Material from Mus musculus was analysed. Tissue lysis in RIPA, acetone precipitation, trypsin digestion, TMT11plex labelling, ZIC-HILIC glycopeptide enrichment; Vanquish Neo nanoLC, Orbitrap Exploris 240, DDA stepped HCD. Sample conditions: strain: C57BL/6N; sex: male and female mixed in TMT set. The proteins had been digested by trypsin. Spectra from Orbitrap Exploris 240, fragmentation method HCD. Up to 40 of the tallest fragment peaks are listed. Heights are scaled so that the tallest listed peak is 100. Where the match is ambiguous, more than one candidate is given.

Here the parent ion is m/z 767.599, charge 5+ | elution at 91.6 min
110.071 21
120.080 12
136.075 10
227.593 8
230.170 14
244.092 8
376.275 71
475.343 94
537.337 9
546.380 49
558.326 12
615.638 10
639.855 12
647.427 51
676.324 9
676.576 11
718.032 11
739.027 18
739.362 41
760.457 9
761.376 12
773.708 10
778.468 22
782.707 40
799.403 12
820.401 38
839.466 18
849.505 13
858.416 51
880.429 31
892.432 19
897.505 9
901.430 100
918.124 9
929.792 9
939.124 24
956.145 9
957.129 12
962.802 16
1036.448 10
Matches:
- [+229.1629]-GQDM[+15.9949]ETEAHQNK[+229.1629]LEEMINELAVAMTAVK[+229.1629]: strong
Modified residues: a TMT 6/10/11-plex tag on the N-terminus, oxidation on M4, a TMT 6/10/11-plex tag on K12 and a TMT 6/10/11-plex tag on K28
Calculated mass: 3832.9618 Da
Bonds covered: 14 of 27
Source protein: Transmembrane emp24 domain-containing protein 2 (Tmed2, Q9R0Q3)
Protein positions: 118-145
Taxon: Mus musculus
Residues the ladder does not order: G1-E7, A8-E15
What each peak is: immonium H at 110.071; cleaved tag at 230.170; QD internal at 244.092; y1 at 376.275; y2 at 475.343; y3 at 546.380; y4 at 647.427; b15+++ at 739.027; b15+++ M+1 at 739.362; y5-H2O at 760.457; y5 at 778.468; b16+++ at 782.707; b17+++ at 820.401; y6 at 849.505; b18+++ at 858.416; b19+++ at 901.430; b20+++ at 939.124; b21+++ at 962.802; b7 at 1036.448